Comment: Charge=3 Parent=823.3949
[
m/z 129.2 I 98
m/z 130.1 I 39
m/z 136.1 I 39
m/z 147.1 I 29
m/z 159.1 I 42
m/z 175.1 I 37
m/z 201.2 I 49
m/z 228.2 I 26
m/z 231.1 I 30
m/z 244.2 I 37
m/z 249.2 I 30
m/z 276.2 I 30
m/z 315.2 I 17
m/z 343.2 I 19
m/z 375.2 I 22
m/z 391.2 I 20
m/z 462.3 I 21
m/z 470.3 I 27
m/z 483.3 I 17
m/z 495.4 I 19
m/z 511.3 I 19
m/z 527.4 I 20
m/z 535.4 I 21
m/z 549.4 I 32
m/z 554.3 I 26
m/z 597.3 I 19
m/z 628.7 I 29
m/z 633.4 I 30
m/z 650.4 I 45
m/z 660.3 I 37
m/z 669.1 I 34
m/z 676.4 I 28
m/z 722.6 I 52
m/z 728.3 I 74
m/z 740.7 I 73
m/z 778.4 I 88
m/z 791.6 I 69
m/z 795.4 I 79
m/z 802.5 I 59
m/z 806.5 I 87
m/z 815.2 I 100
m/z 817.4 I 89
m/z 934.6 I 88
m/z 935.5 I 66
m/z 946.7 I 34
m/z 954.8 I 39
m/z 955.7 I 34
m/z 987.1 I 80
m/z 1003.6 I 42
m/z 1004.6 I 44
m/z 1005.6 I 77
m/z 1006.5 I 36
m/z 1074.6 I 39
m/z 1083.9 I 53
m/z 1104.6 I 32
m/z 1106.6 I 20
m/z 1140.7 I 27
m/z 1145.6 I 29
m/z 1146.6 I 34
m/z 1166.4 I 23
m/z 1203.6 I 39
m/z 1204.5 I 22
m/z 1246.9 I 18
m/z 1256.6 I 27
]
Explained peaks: 175.1 (y1 +R), 276.2 (y2 +T), 462.3 (y4 +GE), 549.4 (y5 +S), 650.4 (y6 +T), 778.4 (y7 +Q), 934.6 (y9 +GV), 1005.6 (y10 +A), 1104.6 (y11 +V), 1203.6 (y12 +V), 375.2 (b3-NH3), 249.2 (a2), 633.4 (b11++ or y6-NH3), 159.1 (W immonium), 1006.5 (y10 iso1), 1204.5 (y12 iso1)
Peptide call: FEDQASEKGSWVVAGVQTSGETR (99%)
Mods: none; Elemental formula: C105H162N30O39; Monoisotopic mass: 2467.1615 Da; Cleavages seen: 10 of 22; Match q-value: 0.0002; Protein match: Armadillo repeat containing, X-linked 4 (Armcx4, E9PWM3); Position in protein: 1150-1172; Taxon: Mus musculus; Neutral mass: 2467.163 Da; Stretches of unproven order: F1-W11, G15-V16, G20-E21

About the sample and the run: The origin of the sample is Mus musculus. The sample: strain: TX1072 female embryonic stem cell line or derived clone; material: embryonic stem cell nuclear extract; extract: anti-FLAG immunoprecipitation, on-bead digest. Protein cleavage by trypsin. The spectra come from Orbitrap Fusion, and fragmentation was by HCD. Expect fragment mass errors of up to 0.5 m/z.